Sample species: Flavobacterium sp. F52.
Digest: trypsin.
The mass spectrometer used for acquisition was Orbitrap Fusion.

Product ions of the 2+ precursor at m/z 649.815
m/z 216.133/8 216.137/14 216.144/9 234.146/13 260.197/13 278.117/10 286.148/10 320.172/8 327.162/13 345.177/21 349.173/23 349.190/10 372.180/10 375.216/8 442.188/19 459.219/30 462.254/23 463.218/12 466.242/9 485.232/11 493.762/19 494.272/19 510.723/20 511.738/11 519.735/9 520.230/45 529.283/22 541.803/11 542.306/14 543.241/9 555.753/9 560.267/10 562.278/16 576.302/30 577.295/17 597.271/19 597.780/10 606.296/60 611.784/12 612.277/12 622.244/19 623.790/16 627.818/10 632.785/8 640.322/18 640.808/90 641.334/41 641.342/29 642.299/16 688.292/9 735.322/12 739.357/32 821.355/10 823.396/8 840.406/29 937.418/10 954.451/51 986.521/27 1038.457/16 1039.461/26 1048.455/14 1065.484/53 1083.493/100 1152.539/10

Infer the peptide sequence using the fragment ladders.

Converting the precursor at m/z 649.815 (2+) to neutral mass gives 1297.615 Da.

Beginning at water plus a proton (19.018), read the y ions from the C-terminus:
y2 234.146: +215.128 = possibly K + S
y3 349.173: +115.027 = D
y4 462.254: +113.081 = L/I
y5 576.302: +114.048 = N
y6 739.357: +163.055 = Y
y7 840.406: +101.049 = T
y8 954.451: +114.045 = N
y9 1083.493: +129.042 = E
Step from the last y ion to MH+: 215.13 = possibly K + S

b series read N-terminus first; origin at a proton (1.007):
b2 216.133: +215.126 = possibly K + S
b3 345.177: +129.044 = E
b4 459.219: +114.042 = N
b5 560.267: +101.048 = T
b(n) 1065.484: +505.217 = a gap, left open
Step from the final b ion to the whole peptide (MH+ - H2O): 215.13 = possibly K + S

So far the sequence reads [215.126]ENTYNLD[215.128], with masses in place of the unread parts. Read L as L or I.

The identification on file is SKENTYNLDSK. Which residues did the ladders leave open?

SK accounts for the 215.126 gap (calc. 215.127).
SK accounts for the 215.128 gap (calc. 215.127).
Calculated mass 1297.615 Da; observed 1297.615 Da.

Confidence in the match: 99%
Peak identities: [(234.146, "y(2)"), (349.173, "y(3)"), (462.254, "y(4)"), (576.302, "y(5)"), (739.357, "y(6)"), (840.406, "y(7)"), (954.451, "y(8)"), (1083.493, "y(9)"), (606.296, "y(10)^2"), (216.133, "b(2)"), (345.177, "b(3)"), (459.219, "b(4)"), (560.267, "b(5)"), (1065.484, "b(9)"), (823.396, "y(7)-17"), (937.418, "y(8)-17"), (597.780, "y(10)-17^2"), (327.162, "b(3)-18"), (442.188, "b(4)-17"), (543.241, "b(5)-17"), (1048.455, "b(9)-17"), (640.808, "parent-18^2")]